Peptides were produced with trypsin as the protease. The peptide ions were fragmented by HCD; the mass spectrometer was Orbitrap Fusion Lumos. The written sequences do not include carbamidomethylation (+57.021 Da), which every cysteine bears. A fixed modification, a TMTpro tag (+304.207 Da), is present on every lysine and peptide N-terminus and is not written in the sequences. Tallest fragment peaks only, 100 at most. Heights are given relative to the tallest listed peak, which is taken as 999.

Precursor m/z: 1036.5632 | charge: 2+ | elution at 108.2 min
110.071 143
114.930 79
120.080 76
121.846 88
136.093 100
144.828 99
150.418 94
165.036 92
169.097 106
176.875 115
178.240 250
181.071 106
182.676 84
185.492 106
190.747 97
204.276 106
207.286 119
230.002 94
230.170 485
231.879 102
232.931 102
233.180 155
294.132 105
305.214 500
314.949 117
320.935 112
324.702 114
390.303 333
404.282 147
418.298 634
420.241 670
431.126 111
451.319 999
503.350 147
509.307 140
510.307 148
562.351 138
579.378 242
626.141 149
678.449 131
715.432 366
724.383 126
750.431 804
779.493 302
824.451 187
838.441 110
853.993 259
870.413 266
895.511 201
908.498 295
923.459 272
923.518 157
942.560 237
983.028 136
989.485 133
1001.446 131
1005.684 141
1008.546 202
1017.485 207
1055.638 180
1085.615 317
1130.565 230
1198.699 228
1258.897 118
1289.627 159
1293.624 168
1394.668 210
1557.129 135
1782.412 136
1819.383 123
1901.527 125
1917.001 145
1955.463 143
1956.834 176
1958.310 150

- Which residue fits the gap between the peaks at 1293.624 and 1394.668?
  The spacing of 101.044 matches threonine (T), whose residue mass is 101.048.

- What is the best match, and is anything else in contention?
  N[Deamidated]GTYEFLYTVQK
Est. probability: 99%

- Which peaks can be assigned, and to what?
  Imm-F = 120.080; tag ion = 305.214; b1+ = 420.241; y1+ = 451.319; y2-NH3+ = 562.351; y2+ = 579.378; y3+ = 678.449; y4+ = 779.493; b5+ = 870.413; y5+ = 942.560; a6+ = 989.485; b6+ = 1017.485; y6+ = 1055.638; b7+ = 1130.565; b8+ = 1293.624; b9+ = 1394.668

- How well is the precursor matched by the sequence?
  Against the calculated m/z of 1036.5634, the error is -0.2 ppm.